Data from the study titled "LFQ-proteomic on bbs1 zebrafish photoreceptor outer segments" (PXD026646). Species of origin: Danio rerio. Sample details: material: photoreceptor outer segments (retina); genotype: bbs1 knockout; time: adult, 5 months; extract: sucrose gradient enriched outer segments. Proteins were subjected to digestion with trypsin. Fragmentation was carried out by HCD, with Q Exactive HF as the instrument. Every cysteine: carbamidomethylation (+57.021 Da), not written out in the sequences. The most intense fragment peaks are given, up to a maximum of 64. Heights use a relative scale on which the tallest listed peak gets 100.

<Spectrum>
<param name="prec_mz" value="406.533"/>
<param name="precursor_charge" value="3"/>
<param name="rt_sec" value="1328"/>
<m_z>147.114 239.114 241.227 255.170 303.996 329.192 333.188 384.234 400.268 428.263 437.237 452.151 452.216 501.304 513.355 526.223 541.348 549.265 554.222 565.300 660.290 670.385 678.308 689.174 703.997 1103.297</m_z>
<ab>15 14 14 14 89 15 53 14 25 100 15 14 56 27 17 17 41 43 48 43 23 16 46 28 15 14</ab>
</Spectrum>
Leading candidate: THEDAVLAM(ox)SK, firm
Calculated mass: 1216.5758 Da
Matched intensity: 27%
Backbone bonds with an ion: 5 of 10
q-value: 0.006
Protein match: G-rich RNA sequence-binding factor 1 (grsf1, F8W4V6)
Fragment assignments: 147.11: y1, 239.11: b2, 452.22: y4, 501.30: y5-CH4SO, 526.22: a5, 554.22: b5, 565.30: y5